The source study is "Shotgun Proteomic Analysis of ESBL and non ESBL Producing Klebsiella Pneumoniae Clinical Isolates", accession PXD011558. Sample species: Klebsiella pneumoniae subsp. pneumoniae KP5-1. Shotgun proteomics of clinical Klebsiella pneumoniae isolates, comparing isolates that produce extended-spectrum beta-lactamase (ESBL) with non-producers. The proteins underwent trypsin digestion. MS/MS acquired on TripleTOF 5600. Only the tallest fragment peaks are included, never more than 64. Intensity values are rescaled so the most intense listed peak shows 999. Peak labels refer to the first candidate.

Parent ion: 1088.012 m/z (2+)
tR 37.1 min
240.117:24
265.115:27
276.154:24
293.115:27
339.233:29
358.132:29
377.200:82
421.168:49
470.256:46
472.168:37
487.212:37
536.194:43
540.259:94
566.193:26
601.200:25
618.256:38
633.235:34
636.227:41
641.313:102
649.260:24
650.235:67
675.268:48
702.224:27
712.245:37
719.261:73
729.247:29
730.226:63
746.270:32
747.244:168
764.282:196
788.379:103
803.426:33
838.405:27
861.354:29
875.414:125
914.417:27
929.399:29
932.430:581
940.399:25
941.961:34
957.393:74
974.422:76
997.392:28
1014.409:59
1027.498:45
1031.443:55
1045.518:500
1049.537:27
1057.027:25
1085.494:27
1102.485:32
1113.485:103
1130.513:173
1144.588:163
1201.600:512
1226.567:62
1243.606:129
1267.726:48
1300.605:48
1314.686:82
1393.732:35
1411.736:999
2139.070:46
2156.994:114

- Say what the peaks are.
  a2 (265.115), y2 (276.154), b2 (293.115), internal QDN (358.132), y3 (377.200), b3 (421.168), b4 (536.194), y4 (540.259), y5 (641.313), b5 (650.235), b6-H2O (746.270), b6-NH3 (747.244), b6 (764.282), y6 (788.379), b7 (861.354), y7 (875.414), y8-H2O (914.417), y8 (932.430), y17(2+) (941.961), b8-NH3 (957.393), b8 (974.422), b9-NH3 (1014.409), y9-H2O (1027.498), b9 (1031.443), y9 (1045.518), b10-NH3 (1113.485), b10 (1130.513), y10 (1144.588), y11 (1201.600), b11-NH3 (1226.567), b11 (1243.606), b12 (1300.605), y12 (1314.686), y13-H2O (1393.732), y13 (1411.736)

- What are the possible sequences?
  YEQDNNPLGVIGSFTYTEK, 0.99

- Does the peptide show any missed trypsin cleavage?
  Missed sites: 0.